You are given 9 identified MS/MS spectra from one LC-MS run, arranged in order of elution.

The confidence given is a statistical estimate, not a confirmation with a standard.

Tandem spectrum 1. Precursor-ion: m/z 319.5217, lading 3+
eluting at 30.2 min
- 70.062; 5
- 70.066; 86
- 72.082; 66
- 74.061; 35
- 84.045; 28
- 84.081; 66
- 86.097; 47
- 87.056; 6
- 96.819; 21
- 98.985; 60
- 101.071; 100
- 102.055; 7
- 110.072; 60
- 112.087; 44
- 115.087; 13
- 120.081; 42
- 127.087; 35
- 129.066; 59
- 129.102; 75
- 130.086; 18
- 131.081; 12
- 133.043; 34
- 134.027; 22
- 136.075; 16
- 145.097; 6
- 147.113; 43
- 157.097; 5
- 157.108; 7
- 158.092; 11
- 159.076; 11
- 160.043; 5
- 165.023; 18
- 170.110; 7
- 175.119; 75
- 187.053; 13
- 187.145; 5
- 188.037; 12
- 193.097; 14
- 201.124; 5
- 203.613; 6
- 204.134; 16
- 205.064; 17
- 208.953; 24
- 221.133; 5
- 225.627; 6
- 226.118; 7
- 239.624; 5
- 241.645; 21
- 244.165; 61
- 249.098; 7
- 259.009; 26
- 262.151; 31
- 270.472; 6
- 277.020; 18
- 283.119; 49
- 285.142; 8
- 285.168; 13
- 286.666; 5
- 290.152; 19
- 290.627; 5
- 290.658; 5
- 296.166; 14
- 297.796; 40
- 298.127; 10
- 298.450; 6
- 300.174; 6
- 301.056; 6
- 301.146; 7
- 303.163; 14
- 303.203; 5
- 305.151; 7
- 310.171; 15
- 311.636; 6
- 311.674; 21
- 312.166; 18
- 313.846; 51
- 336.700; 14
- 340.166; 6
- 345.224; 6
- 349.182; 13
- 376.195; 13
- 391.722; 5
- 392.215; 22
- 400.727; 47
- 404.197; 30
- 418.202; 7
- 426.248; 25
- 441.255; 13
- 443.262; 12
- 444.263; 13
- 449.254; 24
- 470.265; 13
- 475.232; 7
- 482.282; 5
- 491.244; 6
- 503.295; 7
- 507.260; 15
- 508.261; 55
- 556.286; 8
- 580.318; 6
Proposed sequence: RQVGANRR
Confidence: high, 95%
Chemical formula: C37H69N19O11 | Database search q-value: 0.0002 | Residues whose order the peaks leave open: V3-G4, A5-R7
Assignments: imm(Q) 101.071, y1 175.119, imm(V) 72.082, precursor-NH3³⁺ 313.846, y7²⁺ 400.727, imm(R-NH3) 112.087, imm(Q-NH3) 84.045, y7-NH3²⁺ 392.215, y6²⁺ 336.700, b2 285.168, b4 441.255, y1-NH3 158.092, y5-NH3 556.286, y1-H2O 157.108, imm(N) 87.056, b4²⁺ 221.133, b7²⁺ 391.722

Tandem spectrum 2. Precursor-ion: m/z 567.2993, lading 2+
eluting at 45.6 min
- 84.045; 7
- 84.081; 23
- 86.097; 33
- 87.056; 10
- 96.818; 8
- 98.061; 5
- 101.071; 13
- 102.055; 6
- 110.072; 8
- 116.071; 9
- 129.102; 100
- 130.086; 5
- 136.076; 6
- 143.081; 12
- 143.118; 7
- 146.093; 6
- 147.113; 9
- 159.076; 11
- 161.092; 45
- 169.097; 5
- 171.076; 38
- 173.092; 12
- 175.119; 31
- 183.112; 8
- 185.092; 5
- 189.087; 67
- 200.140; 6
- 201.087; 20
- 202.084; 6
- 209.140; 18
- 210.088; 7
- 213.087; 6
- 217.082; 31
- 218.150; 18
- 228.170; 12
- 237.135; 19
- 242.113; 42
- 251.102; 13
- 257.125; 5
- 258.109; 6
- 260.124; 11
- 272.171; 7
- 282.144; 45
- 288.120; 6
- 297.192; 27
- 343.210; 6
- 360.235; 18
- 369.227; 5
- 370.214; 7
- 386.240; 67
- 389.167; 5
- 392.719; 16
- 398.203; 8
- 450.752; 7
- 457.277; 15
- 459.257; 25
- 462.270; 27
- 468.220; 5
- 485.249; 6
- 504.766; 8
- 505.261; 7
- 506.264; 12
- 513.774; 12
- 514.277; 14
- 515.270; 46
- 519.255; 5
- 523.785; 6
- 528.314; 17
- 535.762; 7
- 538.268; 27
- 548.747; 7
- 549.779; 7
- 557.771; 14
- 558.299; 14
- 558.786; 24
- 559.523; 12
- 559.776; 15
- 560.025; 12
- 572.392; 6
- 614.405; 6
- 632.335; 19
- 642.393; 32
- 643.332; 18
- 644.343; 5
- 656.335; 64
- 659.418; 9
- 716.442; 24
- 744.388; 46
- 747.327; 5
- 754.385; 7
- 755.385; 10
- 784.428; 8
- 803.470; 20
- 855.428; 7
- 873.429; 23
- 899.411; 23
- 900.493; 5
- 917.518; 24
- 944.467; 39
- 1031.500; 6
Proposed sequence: SENSGSLVGKR
Confidence: very high, 99%
Chemical formula: C45H80N16O18 | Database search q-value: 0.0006 | Residues whose order the peaks leave open: L7-V8, G9-K10
Assignments: a2 189.087, y10-NH3²⁺ 515.270, imm(L/I) 86.097, y6-NH3 642.393, y1 175.119, b2 217.082, y9²⁺ 459.257, precursor-NH3²⁺ 558.786, y9 917.518, y7 716.442, imm(K-NH3) 84.081, y8 803.470, y3 360.235, precursor-H2O²⁺ 558.299, imm(N) 87.056, y6 659.418, imm(E-H2O) 84.045, y9-NH3²⁺ 450.752, y3-NH3 343.210, imm(E) 102.055, y10²⁺ 523.785, y5 572.392, y9-NH3 900.493

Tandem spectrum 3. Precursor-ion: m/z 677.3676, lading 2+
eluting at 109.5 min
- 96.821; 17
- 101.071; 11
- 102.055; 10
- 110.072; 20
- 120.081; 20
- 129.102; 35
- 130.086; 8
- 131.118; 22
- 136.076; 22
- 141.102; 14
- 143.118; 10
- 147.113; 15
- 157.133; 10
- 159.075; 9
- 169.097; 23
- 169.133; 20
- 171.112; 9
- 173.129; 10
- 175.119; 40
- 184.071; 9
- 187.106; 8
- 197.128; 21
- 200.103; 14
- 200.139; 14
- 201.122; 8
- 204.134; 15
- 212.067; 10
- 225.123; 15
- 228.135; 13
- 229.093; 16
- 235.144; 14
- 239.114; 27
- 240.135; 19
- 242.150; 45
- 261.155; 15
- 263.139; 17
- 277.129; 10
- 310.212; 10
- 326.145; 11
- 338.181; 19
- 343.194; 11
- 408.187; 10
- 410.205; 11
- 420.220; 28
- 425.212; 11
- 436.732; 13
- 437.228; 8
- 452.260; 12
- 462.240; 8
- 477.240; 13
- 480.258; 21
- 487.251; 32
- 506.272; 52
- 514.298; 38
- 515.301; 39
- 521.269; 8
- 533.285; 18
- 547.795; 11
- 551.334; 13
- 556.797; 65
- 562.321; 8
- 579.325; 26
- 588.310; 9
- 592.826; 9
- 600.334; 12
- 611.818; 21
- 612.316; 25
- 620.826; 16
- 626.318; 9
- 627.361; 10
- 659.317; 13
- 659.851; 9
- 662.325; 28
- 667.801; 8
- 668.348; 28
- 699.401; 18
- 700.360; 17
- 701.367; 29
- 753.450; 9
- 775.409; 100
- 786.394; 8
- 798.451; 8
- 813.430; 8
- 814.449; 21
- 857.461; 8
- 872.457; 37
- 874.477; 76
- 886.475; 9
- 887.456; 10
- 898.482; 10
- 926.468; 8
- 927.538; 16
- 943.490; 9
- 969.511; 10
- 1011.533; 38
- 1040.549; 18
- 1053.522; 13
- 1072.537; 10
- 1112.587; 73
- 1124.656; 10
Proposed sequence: IQTHVIETAWR
Confidence: very high, 99%
Chemical formula: C61H96N18O17 | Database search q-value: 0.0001 | Residues whose order the peaks leave open: T8-W10
Assignments: y6 775.409, y7 874.477, y9 1112.587, y9²⁺ 556.797, y8²⁺ 506.272, b2 242.150, y1 175.119, y8 1011.533, y5 662.325, b5 579.325, y10-NH3²⁺ 612.316, y10-H2O²⁺ 611.818, b4 480.258, imm(H) 110.072, THV internal 338.181, y4 533.285, y10²⁺ 620.826, b2-NH3 225.123, a5 551.334, a4 452.260, b3 343.194, y9-H2O²⁺ 547.795, imm(Q) 101.071, imm(E) 102.055, b4-H2O 462.240, y7-NH3 857.461

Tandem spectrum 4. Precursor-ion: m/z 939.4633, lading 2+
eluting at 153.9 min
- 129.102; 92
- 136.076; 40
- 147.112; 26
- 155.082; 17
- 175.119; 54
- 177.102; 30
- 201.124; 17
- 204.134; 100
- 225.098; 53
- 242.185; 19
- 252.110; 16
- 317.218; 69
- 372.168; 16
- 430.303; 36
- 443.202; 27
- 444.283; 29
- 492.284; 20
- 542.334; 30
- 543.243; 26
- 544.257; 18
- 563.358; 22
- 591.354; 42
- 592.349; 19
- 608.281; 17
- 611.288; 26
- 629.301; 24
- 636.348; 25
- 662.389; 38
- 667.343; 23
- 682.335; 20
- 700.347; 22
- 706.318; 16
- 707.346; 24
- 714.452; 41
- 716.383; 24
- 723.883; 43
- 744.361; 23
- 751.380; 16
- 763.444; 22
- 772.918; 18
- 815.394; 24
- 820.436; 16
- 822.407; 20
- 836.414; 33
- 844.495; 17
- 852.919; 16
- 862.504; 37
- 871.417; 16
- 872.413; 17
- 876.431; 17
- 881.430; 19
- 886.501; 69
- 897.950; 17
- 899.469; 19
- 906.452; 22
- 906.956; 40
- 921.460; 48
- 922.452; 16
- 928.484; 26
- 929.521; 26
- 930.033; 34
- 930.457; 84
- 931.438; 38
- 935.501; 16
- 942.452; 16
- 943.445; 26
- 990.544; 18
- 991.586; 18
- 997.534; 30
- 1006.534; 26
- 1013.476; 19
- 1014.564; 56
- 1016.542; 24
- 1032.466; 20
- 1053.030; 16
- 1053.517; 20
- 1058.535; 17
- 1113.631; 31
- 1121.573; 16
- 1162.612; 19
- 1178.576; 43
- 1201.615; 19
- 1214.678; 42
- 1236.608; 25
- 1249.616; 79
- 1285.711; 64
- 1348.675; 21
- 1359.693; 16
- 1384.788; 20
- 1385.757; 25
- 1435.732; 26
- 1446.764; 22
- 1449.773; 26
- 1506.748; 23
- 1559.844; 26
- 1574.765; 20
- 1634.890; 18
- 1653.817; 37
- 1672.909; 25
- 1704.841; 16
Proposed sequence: HSFASVAGDALADQVYAR
Confidence: very high, 99%
Chemical formula: C82H124N24O27 | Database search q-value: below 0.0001 | Residues whose order the peaks leave open: H1-S2, Q14-A17
Assignments: precursor-H2O²⁺ 930.457, y12 1249.616, y1 175.119, b2 225.098, y11 1178.576, imm(Y) 136.076, y16 1653.817, b4 443.202, y14 1435.732, b6-H2O 611.288, y9 1006.534, b10 943.445, y5 636.348, b6 629.301, y15 1506.748, b7 700.347, y13 1348.675, y7 822.407, b7-H2O 682.335, y10 1121.573, y8 935.501, b3 372.168, y6 751.380

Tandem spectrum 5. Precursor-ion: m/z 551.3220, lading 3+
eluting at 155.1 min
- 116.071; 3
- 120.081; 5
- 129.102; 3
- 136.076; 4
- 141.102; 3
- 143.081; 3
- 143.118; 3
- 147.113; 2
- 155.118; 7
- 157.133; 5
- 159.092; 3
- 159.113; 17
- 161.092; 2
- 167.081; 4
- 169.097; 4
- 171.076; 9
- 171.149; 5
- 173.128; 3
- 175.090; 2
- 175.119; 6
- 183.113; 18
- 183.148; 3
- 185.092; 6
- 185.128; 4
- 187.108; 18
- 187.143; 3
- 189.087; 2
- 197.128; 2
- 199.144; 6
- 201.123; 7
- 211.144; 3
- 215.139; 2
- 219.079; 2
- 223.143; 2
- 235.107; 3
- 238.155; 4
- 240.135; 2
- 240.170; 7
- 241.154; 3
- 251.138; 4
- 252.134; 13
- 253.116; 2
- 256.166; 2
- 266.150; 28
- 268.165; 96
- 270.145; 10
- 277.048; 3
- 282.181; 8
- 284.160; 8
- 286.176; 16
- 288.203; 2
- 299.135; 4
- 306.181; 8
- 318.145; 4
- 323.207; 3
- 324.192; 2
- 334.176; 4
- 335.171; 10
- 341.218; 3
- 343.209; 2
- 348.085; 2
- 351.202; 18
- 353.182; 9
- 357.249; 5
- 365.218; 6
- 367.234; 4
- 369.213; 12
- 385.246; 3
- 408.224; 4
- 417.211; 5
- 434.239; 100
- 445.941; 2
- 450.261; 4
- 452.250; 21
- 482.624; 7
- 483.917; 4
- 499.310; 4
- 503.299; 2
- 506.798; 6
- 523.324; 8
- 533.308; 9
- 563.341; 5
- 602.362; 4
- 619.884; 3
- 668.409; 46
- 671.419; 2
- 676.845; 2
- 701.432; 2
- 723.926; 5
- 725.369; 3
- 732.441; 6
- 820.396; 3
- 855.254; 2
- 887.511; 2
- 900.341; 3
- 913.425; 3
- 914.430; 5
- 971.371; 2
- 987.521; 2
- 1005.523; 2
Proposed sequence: STQPLLLLTADRPAR
Confidence: high, 90%
Chemical formula: C72H126N22O22 | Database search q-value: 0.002 | Residues whose order the peaks leave open: S1-T2, L8-D11, P13-A14
Assignments: y12²⁺ 668.409, b2-H2O 171.076, y1 175.119, y13²⁺ 732.441, y9²⁺ 506.798, y10²⁺ 563.341, y13-NH3²⁺ 723.926, y8²⁺ 450.261, y4 499.310, b3-H2O 299.135, y11²⁺ 619.884, a2 161.092, b2 189.087, y3 343.209, y12³⁺ 445.941

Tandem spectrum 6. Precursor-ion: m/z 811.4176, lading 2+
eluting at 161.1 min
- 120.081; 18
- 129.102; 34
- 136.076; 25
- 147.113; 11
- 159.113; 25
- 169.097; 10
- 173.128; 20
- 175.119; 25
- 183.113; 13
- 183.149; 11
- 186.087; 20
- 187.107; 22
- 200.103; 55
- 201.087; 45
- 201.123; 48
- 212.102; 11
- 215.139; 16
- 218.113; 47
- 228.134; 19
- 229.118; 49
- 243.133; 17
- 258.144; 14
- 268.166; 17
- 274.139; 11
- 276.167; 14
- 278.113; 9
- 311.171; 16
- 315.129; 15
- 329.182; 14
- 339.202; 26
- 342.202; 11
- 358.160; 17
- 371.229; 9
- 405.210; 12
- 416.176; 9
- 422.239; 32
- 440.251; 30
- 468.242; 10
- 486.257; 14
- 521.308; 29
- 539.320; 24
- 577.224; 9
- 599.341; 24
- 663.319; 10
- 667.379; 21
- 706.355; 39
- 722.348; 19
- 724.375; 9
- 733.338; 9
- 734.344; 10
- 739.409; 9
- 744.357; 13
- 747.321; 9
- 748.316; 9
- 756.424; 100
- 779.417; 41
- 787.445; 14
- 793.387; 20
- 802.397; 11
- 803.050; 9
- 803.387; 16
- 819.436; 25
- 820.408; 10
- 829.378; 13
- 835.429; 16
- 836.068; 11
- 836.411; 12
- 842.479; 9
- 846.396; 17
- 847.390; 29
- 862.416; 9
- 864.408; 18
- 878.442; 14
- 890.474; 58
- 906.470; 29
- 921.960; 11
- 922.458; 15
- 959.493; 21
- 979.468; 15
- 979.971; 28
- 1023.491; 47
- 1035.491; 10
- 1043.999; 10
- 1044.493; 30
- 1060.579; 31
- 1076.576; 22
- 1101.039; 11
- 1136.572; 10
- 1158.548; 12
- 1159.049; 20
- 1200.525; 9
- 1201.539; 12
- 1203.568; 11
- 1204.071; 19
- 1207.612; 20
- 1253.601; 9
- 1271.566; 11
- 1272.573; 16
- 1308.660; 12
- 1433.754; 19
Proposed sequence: KLEDLPDAAM[+15.9949]AYLR
Confidence: high, 90%
Chemical formula: C71H116N18O23S | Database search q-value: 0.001 | Residues whose order the peaks leave open: K1-E3, P6-L13
Assignments: y9 1023.491, precursor-CH4SO²⁺ 779.417, imm(Y) 136.076, y1 175.119, b5 599.341, y9-CH4SO 959.493, b4 486.257, y10 1136.572, b4-H2O 468.242, b3 371.229
Further peaks fit a co-eluting peptide: ANETM[+15.9949]GIALGMIETR (2+), giving b2 186.087, y2 276.167, b3 315.129, y3 405.210, b4 416.176, y6 706.355, y7 819.436, y8 890.474, y10 1060.579, y11 1207.612, y12 1308.660

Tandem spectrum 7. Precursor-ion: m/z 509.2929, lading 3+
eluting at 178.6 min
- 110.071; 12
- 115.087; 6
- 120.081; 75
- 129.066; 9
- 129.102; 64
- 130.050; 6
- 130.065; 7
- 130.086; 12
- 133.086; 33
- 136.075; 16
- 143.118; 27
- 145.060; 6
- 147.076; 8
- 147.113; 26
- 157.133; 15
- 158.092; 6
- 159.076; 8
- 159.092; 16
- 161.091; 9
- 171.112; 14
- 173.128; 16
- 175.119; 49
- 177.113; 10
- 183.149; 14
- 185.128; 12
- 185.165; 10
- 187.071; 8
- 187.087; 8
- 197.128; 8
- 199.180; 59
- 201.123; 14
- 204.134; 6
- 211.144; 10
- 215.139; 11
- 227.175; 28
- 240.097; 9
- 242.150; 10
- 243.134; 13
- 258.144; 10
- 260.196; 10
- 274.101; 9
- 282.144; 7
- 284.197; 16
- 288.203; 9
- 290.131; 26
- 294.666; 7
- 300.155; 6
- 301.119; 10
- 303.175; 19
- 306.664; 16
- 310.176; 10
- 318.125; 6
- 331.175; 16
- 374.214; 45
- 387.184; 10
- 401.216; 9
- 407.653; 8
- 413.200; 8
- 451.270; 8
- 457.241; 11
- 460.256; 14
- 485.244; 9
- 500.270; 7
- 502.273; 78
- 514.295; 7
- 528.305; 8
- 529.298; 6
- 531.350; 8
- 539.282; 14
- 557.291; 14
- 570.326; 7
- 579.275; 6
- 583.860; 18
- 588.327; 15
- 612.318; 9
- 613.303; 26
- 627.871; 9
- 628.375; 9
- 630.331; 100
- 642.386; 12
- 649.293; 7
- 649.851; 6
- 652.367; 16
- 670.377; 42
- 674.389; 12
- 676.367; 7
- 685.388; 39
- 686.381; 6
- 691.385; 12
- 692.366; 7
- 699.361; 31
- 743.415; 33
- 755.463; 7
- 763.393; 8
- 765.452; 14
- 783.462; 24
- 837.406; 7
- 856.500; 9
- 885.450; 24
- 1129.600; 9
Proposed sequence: LLGLSGELLQQAQR
Confidence: very high, 99%
Chemical formula: C66H116N20O21 | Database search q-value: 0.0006 | Residues whose order the peaks leave open: S5-E7
Assignments: y5 630.331, y4 502.273, a2 199.180, y1 175.119, y3 374.214, b7 670.377, y6 743.415, b2 227.175, y5-NH3 613.303, b8 783.462, y2 303.175, b3 284.197, b7-H2O 652.367, b8-H2O 765.452, a7 642.386, GLS internal 258.144, y7 856.500, y4-NH3 485.244, y10 1129.600, SGE internal 274.101, a8 755.463, GEL-H2O internal 282.144, y1-NH3 158.092, GEL internal 300.155

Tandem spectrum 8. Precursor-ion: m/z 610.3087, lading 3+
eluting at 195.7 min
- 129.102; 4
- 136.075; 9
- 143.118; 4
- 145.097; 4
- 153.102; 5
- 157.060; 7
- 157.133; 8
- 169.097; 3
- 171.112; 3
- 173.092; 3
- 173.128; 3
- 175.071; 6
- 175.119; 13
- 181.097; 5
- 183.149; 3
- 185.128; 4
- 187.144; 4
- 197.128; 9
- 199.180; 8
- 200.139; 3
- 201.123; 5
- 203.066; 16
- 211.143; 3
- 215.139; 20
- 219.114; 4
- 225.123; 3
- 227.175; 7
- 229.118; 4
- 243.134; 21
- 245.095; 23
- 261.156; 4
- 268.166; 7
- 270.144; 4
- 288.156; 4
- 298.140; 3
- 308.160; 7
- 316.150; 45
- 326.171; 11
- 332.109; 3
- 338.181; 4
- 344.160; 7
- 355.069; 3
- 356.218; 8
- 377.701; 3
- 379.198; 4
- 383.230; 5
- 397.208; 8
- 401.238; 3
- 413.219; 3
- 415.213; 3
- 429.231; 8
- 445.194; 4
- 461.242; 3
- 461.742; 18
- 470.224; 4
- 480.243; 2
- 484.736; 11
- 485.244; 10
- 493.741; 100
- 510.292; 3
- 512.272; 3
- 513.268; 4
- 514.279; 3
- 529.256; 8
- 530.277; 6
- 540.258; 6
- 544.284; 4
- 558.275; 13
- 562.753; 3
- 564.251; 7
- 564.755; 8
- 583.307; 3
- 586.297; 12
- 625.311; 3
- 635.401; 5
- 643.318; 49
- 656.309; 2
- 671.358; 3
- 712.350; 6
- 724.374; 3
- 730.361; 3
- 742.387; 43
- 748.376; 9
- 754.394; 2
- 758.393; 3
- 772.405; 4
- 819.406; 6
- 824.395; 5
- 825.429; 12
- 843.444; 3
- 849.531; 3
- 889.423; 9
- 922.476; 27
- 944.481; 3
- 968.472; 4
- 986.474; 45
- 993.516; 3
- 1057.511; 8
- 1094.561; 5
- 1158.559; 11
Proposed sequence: SDLLEITAPM[+15.9949]VGTFYR
Confidence: very high, 99%
Chemical formula: C82H129N19O26S | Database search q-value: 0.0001 | Residues whose order the peaks leave open: S1-D2, T13-F14
Assignments: y8²⁺ 493.741, y5 643.318, y8 986.474, b3 316.150, y6 742.387, y8-CH4SO 922.476, PM[+15.9949] internal 245.095, LE internal 243.134, IT internal 215.139, y8-CH4SO²⁺ 461.742, b2 203.066, y1 175.119, b5 558.275, y4 586.297, b8-H2O 825.429, y8-H2O²⁺ 484.736, y10 1158.559, y7 889.423, imm(Y) 136.075, IT-H2O internal 197.128, y13-H2O²⁺ 748.376, b4 429.231, LL-CO internal 199.180, y9²⁺ 529.256, y9 1057.511, LLE internal 356.218, LL internal 227.175, a2 175.071, a5 530.277, y10-CH4SO 1094.561, ITAP internal 383.230, DL-CO internal 201.123, TAP internal 270.144, a3 288.156, b7 772.405, y8-H2O 968.472, TA-CO internal 145.097, IT-CO internal 187.144, DL internal 229.118, y2 338.181, y9-CH4SO 993.516, TA internal 173.092, a4 401.238, y5-H2O 625.311, AP internal 169.097, b8 843.444, b6 671.358, LE-H2O internal 225.123, b3-H2O 298.140, y6-H2O 724.374, b7-H2O 754.394

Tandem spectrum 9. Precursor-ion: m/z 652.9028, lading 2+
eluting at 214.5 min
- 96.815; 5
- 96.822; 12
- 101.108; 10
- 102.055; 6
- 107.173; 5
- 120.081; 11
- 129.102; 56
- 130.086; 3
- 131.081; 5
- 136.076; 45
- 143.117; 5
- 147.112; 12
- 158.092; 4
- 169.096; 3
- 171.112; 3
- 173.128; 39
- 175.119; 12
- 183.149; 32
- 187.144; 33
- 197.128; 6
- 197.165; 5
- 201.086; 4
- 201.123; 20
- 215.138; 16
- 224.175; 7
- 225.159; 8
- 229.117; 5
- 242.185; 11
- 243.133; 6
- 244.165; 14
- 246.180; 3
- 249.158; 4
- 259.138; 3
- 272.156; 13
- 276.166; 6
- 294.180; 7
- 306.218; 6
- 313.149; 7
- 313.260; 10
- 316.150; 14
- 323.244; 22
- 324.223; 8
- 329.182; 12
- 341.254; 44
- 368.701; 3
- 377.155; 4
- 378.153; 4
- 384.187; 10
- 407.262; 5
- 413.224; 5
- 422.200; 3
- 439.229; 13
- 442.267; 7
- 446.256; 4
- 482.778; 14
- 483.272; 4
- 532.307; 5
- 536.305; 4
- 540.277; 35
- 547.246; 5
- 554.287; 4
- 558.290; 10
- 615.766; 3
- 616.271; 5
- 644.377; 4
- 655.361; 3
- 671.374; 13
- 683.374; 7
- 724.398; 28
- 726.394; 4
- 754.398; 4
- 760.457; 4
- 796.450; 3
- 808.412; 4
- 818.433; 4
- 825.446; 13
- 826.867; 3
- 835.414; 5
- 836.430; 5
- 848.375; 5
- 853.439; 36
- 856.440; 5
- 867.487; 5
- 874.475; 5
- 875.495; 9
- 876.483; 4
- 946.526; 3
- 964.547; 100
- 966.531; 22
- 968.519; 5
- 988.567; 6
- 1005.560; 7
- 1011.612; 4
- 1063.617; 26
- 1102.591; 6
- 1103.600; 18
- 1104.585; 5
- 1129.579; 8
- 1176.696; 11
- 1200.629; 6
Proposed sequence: KLVPALFELFK
Confidence: very high, 99%
Chemical formula: C66H105N13O14 | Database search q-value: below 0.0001 | Residues whose order the peaks leave open: none
Assignments: y8 964.547, y1-H2O 129.102, b3 341.254, y9 1063.617, b3-H2O 323.244, y8²⁺ 482.778, PALFEL internal 671.374, y1 147.112, y10 1176.696, imm(F) 120.081, b2 242.185, a1 101.108, a3 313.260, PALFE internal 558.290, b3-NH3 324.223, b2-NH3 225.159, y2 294.180, y5 683.374, b2-H2O 224.175, imm(E) 102.055, y9²⁺ 532.307, y7 867.487, y3 407.262, b9 1011.612, y4 536.305, y1-NH3 130.086, y8-H2O 946.526, y6 796.450

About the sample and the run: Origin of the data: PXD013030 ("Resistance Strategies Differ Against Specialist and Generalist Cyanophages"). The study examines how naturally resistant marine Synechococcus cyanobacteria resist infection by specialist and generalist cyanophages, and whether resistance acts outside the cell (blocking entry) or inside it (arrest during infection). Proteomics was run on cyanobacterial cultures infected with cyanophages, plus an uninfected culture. The sample: organism: Synechococcus; treatment: uninfected. The enzyme used for digestion was trypsin. MS2 spectra: HCD, acquired on Q Exactive.